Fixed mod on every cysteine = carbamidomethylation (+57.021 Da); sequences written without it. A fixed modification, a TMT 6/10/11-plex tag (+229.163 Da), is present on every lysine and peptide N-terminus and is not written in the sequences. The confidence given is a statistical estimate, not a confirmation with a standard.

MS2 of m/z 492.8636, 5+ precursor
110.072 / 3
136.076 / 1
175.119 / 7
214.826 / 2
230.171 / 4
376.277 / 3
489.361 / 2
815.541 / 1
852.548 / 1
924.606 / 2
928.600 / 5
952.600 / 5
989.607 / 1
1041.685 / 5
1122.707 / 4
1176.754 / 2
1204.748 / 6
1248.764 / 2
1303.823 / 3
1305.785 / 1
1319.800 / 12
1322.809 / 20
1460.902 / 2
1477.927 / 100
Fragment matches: y1 (175.119); b3 (852.548); b4 (989.607); imm. H (110.072); whole tag (230.171)
Top hit: HQKHQAFEAELHANADR (0.60)

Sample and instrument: Sample origin: Homo sapiens. Sample conditions: strain: iPSC line with NKX2-1 GFP and SFTPC tdTomato reporters; material: iPSC-derived alveolar epithelial type 2 cells; genotype: doxycycline-inducible KRAS G12D in AAVS1; extract: whole proteome; tmt mix: doxycycline vs vehicle. Digest: trypsin. Data acquired on Q Exactive HF-X. Note that fragments of known charge are reported as if singly charged.